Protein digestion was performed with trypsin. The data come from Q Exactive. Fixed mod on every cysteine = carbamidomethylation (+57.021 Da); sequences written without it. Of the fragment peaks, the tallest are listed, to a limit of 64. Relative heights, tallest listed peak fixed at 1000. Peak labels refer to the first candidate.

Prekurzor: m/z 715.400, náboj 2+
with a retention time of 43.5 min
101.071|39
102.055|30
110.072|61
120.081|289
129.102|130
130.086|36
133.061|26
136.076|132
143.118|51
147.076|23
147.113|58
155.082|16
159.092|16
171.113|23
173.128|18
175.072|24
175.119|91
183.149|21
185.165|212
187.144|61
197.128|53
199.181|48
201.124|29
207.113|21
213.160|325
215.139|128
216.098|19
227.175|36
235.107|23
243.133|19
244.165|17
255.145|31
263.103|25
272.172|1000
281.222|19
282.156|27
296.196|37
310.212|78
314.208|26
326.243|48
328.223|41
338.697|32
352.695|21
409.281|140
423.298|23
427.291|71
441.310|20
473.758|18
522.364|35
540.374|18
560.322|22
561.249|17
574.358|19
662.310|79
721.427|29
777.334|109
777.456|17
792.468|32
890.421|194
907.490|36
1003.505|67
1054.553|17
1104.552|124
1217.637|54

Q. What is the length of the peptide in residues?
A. 13 residues.

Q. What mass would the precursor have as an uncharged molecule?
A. Neutral mass: 1428.785 Da; formula: (m/z − 1.00728) × 2.

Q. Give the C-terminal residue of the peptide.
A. R, that is, arginine.

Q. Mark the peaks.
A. y1 +R at 175.119; y2 +P at 272.172; y6 at 662.310; y7 +D at 777.334; y8 +L at 890.421; y9 +I at 1003.505; y10 +T at 1104.552; y11 +I at 1217.637; b2 +VL at 213.160; b3 +I at 326.243; b4 +T at 427.291; b5 +I at 540.374; y2-NH3 at 255.145; b4-H2O at 409.281; b5-H2O at 522.364; a2 at 185.165; internal SS-CO at 147.076; internal SS at 175.072; internal IT-CO at 187.144; internal IT-H2O at 197.128; internal LI-CO at 199.181; internal IT at 215.139; internal LI at 227.175; internal LIT-H2O at 310.212; internal LIT at 328.223; internal LITI at 441.310

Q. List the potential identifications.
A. VLITILDTSSDPR 99%